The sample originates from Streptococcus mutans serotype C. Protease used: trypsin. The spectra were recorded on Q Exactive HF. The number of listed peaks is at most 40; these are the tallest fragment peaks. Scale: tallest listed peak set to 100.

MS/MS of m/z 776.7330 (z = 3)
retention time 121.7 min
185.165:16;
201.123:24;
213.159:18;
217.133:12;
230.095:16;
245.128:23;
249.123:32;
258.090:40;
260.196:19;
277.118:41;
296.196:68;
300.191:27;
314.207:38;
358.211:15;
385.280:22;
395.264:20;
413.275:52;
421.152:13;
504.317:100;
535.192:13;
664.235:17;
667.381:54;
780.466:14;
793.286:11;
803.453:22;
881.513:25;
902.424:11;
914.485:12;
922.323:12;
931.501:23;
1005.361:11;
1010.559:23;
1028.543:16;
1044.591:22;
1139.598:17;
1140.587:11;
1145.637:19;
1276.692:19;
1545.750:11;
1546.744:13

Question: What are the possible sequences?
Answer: LSIVIPC[+57.0215]YNEEETIYPFLK (very strong, 99%)

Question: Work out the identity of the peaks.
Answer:
y4+	504.317
b3-H2O+	296.196
y5+	667.381
b4+	413.275
int PC[+57.0215]	258.090
b3+	314.207
int SIV	300.191
y7+	881.513
b2+	201.123
int PF	245.128
y8+	1010.559
a4+	385.280
b4-H2O+	395.264
y2+	260.196
int IV	213.159
y9+	1139.598
int PC[+57.0215]YNE	664.235
int IV-CO	185.165
int PC[+57.0215]-CO	230.095
int PFL	358.211
y6+	780.466
int PC[+57.0215]Y	421.152
y12+ 13C	1546.744
int PF-CO	217.133
y12+	1545.750
int PC[+57.0215]YNEE	793.286

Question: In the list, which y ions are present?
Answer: y2, y4, y5, y6, y7, y8, y9 and y12.